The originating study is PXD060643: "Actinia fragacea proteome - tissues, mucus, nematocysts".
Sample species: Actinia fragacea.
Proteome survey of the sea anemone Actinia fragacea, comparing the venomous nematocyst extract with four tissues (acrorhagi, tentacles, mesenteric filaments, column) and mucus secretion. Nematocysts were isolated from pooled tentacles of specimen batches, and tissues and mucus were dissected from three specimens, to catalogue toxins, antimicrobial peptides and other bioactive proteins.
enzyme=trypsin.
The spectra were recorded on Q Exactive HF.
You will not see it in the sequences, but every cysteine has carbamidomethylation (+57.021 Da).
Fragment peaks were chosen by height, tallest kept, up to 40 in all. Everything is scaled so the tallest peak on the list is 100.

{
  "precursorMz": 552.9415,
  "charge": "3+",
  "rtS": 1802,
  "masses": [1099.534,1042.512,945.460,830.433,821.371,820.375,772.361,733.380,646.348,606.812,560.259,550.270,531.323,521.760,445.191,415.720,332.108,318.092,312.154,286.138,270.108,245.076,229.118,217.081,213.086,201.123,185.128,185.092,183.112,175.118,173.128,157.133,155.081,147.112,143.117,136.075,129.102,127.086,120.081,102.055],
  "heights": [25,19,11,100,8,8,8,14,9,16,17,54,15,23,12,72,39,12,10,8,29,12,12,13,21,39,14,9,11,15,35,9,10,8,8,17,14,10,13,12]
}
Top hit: LSEDLGPDPSDEKVR
Reliability: 99%
Chemical formula: C69H113N19O28
Matched intensity: 84%
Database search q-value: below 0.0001
Protein match: Citrate synthase (LOC116294454, A0A6P8HZ75)
Residues: 322-336
Observed mass: 1655.803 Da
Annotated peaks:
- 175.12: y1
- 531.32: y4
- 646.35: y5
- 733.38: y6
- 830.43: y7
- 415.72: y7²⁺
- 945.46: y8
- 1042.51: y9
- 521.76: y9²⁺
- 1099.53: y10
- 550.27: y10²⁺
- 606.81: y11²⁺
- 772.36: y14²⁺
- 201.12: b2
- 445.19: b4
- 183.11: b2-H2O
- 312.15: b3-H2O
- 173.13: a2
- 127.09: internal GP-CO
- 155.08: internal GP
- 185.09: internal PS
- 213.09: internal PD
- 217.08: internal SE
- 229.12: internal DL
- 245.08: internal ED
- 270.11: internal GPD
- 286.14: internal DLG
- 332.11: internal SED
- 102.06: imm(E)